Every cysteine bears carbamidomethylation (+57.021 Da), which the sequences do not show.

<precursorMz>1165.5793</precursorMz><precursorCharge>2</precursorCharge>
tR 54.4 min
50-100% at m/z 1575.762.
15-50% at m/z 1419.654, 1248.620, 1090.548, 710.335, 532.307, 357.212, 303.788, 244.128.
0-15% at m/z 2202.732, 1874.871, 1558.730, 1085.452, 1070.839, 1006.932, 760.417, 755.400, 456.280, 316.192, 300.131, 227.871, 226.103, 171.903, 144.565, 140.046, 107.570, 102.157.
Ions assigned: none made
Sequence: no reliable match
Precursor neutral mass: 2329.144 Da

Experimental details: Source organism: Actinia fragacea. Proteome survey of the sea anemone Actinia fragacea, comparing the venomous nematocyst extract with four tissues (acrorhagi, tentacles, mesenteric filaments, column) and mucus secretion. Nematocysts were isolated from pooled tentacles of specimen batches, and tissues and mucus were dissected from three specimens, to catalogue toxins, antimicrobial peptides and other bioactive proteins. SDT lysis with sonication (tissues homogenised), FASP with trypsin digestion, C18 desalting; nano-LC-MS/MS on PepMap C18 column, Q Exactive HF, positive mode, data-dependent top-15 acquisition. Conditions of this sample: extract: SDT buffer protein extract, trypsin digest. Enzymatic digestion was performed using trypsin. Which instrument and fragmentation? Q Exactive HF and HCD.